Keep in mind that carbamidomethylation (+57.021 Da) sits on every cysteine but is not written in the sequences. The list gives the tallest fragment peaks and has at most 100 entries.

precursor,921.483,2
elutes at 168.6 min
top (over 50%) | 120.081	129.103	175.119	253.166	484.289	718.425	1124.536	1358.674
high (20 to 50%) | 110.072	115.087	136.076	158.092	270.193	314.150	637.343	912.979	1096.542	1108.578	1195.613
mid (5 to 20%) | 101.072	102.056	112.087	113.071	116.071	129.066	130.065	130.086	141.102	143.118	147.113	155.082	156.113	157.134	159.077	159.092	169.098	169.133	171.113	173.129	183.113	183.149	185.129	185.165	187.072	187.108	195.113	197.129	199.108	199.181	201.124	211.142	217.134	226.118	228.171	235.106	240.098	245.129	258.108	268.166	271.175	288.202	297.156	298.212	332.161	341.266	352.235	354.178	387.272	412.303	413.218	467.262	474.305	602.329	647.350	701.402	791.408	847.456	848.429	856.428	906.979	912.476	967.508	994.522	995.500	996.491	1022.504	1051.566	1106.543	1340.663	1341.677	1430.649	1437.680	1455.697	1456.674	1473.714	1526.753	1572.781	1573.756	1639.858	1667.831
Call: LRVDYSGGFEPFSVLR
Confidence: firm, 99%
Theoretical neutral mass: 1840.9472 Da
Protein's organism: Homo sapiens
Observed mass: 1840.951 Da
Assigned peaks: 102.056 [immonium E]; 112.087 [immonium R-NH3]; 120.081 [immonium F]; 136.076 [immonium Y]; 158.092 [y(1)-NH3]; 169.098 [internal-SV-H2O]; 175.119 [y(1)]; 187.108 [internal-SV]; 217.134 [internal-PF-CO]; 235.106 [internal-FS]; 245.129 [internal-PF]; 253.166 [b(2)-NH3]; 270.193 [b(2)]; 271.175 [y(2)-NH3]; 288.202 [y(2)]; 314.150 [internal-PFS-H2O]; 332.161 [internal-PFS]; 341.266 [a(3)]; 352.235 [b(3)-NH3]; 387.272 [y(3)]; 467.262 [b(4)-NH3]; 474.305 [y(4)]; 484.289 [b(4)]; 647.350 [b(5)]; 701.402 [y(6)-NH3]; 718.425 [y(6)]; 791.408 [b(7)]; 847.456 [y(7)]; 848.429 [b(8)]; 856.428 [y(15)-NH3++]; 912.476 [precursor-H2O++]; 912.979 [precursor-NH3++]; 994.522 [y(8)]; 995.500 [b(9)]; 1051.566 [y(9)]; 1096.542 [a(10)]; 1106.543 [b(10)-H2O]; 1108.578 [y(10)]; 1124.536 [b(10)]; 1195.613 [y(11)]; 1340.663 [y(12)-H2O]; 1341.677 [y(12)-H2O isotope]; 1358.674 [y(12)]; 1437.680 [b(13)-H2O]; 1455.697 [b(13)]; 1456.674 [y(13)-NH3]; 1473.714 [y(13)]; 1572.781 [y(14)]; 1639.858 [a(15)]; 1667.831 [b(15)]

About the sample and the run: This one is from Homo sapiens. Sample conditions: material: peripheral blood mononuclear cells; treatment: inflammatory stimulation plus dexamethasone; extract: nuclear proteins; method: Q Exactive LC-MS/MS. Proteolysis was carried out with trypsin. Fragmentation by HCD.